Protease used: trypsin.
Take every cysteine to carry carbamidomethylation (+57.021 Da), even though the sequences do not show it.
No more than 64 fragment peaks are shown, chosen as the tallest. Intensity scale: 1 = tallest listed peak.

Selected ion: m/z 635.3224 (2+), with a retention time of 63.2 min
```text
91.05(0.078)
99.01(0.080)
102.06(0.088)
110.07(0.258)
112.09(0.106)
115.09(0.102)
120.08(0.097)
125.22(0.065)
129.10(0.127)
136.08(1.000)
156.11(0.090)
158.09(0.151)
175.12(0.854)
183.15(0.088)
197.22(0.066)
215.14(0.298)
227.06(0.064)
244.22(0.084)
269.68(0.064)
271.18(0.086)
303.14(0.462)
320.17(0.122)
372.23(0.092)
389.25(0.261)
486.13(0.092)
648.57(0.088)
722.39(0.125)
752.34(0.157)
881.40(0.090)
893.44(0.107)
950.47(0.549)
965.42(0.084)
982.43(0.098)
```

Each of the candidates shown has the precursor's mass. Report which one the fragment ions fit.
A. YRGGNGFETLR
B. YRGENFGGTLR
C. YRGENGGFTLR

A, which is YRGGNGFETLR. The b and y ions that match come to 10 for A, 7 for B and 7 for C.

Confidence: 0.99
Peak identities:
ion	m/z
imm E	102.06
imm R-NH3	112.09
imm F	120.08
imm Y	136.08
y(1)-NH3	158.09
y(1)	175.12
internal TL	215.14
y(2)-NH3	271.18
b(6)++	303.14
b(2)	320.17
y(3)-NH3	372.23
y(3)	389.25
y(6)	722.39
b(7)	752.34
b(8)	881.40
y(8)	893.44
y(9)	950.47
b(9)-NH3	965.42
b(9)	982.43